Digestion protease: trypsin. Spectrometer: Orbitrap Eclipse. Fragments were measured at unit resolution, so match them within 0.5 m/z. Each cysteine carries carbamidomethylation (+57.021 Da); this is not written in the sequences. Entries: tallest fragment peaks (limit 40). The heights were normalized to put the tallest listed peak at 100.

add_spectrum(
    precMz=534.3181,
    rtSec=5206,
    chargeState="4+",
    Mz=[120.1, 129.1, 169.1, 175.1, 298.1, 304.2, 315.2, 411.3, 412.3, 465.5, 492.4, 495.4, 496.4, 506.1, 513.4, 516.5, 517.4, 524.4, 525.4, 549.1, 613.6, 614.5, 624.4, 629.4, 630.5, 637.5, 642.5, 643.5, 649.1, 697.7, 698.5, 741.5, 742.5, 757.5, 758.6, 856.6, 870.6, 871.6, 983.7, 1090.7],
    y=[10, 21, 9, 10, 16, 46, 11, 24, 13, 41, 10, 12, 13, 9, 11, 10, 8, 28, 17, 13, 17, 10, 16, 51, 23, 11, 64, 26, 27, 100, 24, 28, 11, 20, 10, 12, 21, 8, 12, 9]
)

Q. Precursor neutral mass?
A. 2133.243 Da, which is the difference m/z − 1.00728 multiplied by 4.

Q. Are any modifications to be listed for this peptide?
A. None to report.

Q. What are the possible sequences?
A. KGLLTEVPAELLLKPLDER [99%]

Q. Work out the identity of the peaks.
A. 697.7 y12++, 642.5 b6, 629.4 y5, 304.2 y2, 465.5 y12+++, 741.5 b7, 649.1 y11++, 643.5 b6 isotope, 630.5 y5 isotope, 870.6 y7, 757.5 y6, 613.6 y10++, 549.1 y9++, 496.4 b5-NH3, 495.4 b5-H2O, 983.7 y8, 315.2 y5++, 513.4 b5, 742.5 b7 isotope, 492.4 y8++ or y13-H2O+++, 758.6 y6 isotope, 175.1 y1, 169.1 b2-NH3, 871.6 y7 isotope

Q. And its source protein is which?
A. Uncharacterized protein (TGME49_263200, S8GMF3), residues 244 to 262.

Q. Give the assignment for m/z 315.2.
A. Identity of m/z 315.2: y5++ - the last 5 residues (PLDER), charge 2+.

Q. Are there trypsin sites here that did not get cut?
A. The number of missed sites is 1: after K1.

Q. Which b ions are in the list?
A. b5, b6 and b7.